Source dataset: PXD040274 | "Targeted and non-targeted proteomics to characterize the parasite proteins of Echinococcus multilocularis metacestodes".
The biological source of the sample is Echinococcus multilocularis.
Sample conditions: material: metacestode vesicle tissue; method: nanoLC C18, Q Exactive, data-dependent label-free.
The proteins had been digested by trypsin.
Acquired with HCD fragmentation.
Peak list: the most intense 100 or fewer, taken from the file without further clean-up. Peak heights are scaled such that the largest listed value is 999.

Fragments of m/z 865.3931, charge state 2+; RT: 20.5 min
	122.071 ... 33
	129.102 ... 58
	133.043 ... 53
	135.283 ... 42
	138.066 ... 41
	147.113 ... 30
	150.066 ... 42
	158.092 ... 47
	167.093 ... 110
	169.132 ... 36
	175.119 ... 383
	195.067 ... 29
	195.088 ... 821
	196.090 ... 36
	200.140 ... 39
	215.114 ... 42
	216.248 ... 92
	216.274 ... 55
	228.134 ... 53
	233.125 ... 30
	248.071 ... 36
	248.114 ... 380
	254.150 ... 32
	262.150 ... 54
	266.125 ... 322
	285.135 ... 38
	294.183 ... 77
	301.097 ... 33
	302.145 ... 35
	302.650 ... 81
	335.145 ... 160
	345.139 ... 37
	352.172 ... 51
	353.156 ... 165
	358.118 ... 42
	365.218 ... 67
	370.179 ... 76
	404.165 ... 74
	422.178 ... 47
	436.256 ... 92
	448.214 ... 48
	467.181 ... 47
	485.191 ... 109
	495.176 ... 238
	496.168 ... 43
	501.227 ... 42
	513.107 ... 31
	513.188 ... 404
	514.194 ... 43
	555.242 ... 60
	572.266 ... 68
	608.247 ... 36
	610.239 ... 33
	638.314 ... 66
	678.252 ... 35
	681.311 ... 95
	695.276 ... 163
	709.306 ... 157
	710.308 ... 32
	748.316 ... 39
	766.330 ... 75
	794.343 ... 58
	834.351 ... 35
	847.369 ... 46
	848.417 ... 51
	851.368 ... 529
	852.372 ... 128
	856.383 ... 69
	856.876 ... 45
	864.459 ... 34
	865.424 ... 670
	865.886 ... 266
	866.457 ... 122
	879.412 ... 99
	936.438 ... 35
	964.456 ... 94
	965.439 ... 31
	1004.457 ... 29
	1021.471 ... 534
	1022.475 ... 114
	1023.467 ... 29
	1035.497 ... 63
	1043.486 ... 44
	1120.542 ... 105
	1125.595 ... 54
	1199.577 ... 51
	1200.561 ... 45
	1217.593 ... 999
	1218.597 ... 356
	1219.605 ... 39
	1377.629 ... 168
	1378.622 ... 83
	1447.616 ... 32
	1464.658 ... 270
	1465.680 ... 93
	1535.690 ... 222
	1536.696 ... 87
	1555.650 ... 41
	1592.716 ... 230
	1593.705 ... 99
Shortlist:
* HGASC(+57.02)PVGIGVSC(+57.02)SADR	99%
PTMs: carbamidomethylation on C5 and carbamidomethylation on C13 | Chemical formula: C68H112N24O25S2 | Intensity explained: 72% | Bond coverage: 14 of 16 | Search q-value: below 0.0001 | Organism: Echinococcus multilocularis | Precursor neutral mass: 1728.772 Da
Labelled peaks: 175.119 = y1, 448.214 = y4, 608.247 = y5, 695.276 = y6, 794.343 = y7, 851.368 = y8, 964.456 = y9, 1021.471 = y10, 1120.542 = y11, 1217.593 = y12, 1377.629 = y13, 1464.658 = y14, 1535.690 = y15, 1592.716 = y16, 195.088 = b2, 266.125 = b3, 353.156 = b4, 513.188 = b5, 610.239 = b6, 709.306 = b7, 766.330 = b8, 879.412 = b9, 936.438 = b10, 1035.497 = b11, 1555.650 = b16, 158.092 = y1-NH3, 678.252 = y6-NH3, 1199.577 = y12-H2O, 1200.561 = y12-NH3, 1447.616 = y14-NH3, 248.114 = b3-H2O, 335.145 = b4-H2O, 495.176 = b5-H2O, 748.316 = b8-H2O, 167.093 = a2, 485.191 = a5, 681.311 = a7, 856.383 = parent-H2O^2+, 228.134 = int GIG, 248.071 = int SC(+57.02), 254.150 = int PVG, 133.043 = immonium C(cam), 196.090 = b2 isotope, 514.194 = b5 isotope, 710.308 = b7 isotope, 852.372 = y8 isotope, 1022.475 = y10 isotope, 1218.597 = y12 isotope, 1219.605 = y12 2nd isotope, 1378.622 = y13 isotope, 1536.696 = y15 isotope